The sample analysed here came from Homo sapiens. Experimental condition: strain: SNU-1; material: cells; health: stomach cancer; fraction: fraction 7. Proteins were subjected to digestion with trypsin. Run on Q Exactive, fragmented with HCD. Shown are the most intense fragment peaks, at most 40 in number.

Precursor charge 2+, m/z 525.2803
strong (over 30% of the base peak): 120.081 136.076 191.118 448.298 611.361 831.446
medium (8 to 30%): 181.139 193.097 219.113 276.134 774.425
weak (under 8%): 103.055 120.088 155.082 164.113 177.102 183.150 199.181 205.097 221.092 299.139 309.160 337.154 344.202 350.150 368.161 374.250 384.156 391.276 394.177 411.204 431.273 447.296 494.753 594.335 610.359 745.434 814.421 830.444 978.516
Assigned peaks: 120.081 -> imm. F, 136.076 -> imm. Y, 155.082 -> int GP, 164.113 -> y1-NH3, 177.102 -> int FG-CO, 181.139 -> y1, 191.118 -> a2, 193.097 -> int GY-CO, 205.097 -> int FG, 219.113 -> b2, 221.092 -> int GY, 276.134 -> b3, 368.161 -> int FGY, 374.250 -> y3-NH3, 384.156 -> int GYY, 391.276 -> y3, 431.273 -> y4-NH3, 448.298 -> y4, 594.335 -> y5-NH3, 611.361 -> y5, 774.425 -> y6, 814.421 -> y7-NH3, 831.446 -> y7, 978.516 -> y8
Best hit: AFGYYGPLR(+6)
Estimated confidence: confident, 99%
Mods: a heavy SILAC label on R9; Monoisotopic mass: 1048.5437 Da; Mass error: +2.2 ppm; Matched intensity: 93%; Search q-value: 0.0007; Protein match: Serine/arginine-rich splicing factor 3 (SRSF3, P84103); Protein positions: 29-37; Species: Homo sapiens; Precursor neutral mass: 1048.546 Da